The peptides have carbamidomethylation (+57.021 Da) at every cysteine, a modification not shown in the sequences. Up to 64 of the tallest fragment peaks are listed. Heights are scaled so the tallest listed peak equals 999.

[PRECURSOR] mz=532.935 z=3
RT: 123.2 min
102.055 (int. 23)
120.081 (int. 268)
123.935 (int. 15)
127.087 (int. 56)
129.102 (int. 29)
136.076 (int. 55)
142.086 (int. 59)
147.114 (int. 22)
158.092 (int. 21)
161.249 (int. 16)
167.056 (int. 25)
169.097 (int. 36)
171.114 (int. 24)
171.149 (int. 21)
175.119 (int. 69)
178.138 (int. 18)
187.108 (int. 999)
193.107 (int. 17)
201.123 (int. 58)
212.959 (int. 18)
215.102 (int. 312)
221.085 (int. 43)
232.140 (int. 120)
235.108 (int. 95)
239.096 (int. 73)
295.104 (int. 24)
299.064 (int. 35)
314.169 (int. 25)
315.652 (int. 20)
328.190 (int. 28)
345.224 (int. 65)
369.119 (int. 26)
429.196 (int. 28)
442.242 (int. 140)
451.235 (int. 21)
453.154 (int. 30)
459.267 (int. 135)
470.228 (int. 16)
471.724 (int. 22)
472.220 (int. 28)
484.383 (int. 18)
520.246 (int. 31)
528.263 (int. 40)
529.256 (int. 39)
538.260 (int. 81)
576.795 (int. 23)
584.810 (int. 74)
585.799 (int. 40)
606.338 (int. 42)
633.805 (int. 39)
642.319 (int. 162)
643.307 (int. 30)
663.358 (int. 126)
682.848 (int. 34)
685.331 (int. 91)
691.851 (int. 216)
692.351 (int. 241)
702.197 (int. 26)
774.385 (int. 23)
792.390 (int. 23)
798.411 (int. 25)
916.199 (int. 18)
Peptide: DVVDILGAEGFNIGR with a sodium ion in place of a proton (+21.982 Da) (unlocalised), 0.90
Neutral mass: 1595.783 Da
What each peak is: immonium F at 120.081, y(1)-17 at 158.092, internal LG at 171.114, y(1) at 175.119, a(2) at 187.108, b(2) at 215.102, y(2) at 232.140, b(3) at 314.169, y(3) at 345.224, b(4) at 429.196, y(4)-17 at 442.242, y(4) at 459.267, y(9)^2 at 471.724, y(10)^2 at 528.263, y(11)^2 at 584.810, y(5) at 606.338, y(12)-17^2 at 633.805, y(12)^2 at 642.319, y(6) at 663.358, y(13)-18^2 at 682.848, y(13)^2 at 691.851, y(13)^2 isotope at 692.351

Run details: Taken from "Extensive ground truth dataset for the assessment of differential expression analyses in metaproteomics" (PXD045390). FASP (pure cultures, matrix 1) or S-Trap (matrices 2, 3) lysis and tryptic digestion, C18 desalting; peptides mixed at defined ratios; 1 µg on 75 cm C18 nanoLC, 140 min gradient, Orbitrap Exploris 480 DDA top15. Proteins were proteolysed with trypsin. The mass spectrometer used was Orbitrap Exploris 480, with HCD as the fragmentation method.